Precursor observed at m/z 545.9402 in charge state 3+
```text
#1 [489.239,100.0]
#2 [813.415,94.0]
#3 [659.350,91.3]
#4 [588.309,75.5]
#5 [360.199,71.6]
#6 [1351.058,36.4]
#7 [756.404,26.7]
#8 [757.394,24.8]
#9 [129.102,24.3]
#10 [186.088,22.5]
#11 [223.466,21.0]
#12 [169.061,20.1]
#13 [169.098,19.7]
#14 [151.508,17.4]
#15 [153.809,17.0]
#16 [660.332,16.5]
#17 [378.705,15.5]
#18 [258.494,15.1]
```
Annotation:
m/z 169.10: PA internal
m/z 186.09: AN internal
m/z 360.20: y3
m/z 378.71: y7^2+
m/z 489.24: y4
m/z 588.31: y5
m/z 659.35: y6
m/z 756.40: y7
m/z 813.42: y8
ID: KYASANTSGPAVEGQR (0.90)
Modified residues: none
Elemental formula: C68H110N22O25
Calculated monoisotopic mass: 1634.8012 Da
Error: -1.5 ppm
Bonds covered: 6 of 15
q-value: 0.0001
Taxon: Verticillium dahliae
Observed mass: 1634.799 Da

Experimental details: Biological source: Verticillium dahliae JR2. Sample details: strain: JR2; material: mycelium; medium: potato dextrose medium; time: 72 h growth; extract: GFP-Trap affinity pull-down. Proteins were proteolysed with trypsin. The instrument was Q Exactive HF. Processing: isotope clusters collapsed and converted to charge 1; other peaks left as measured.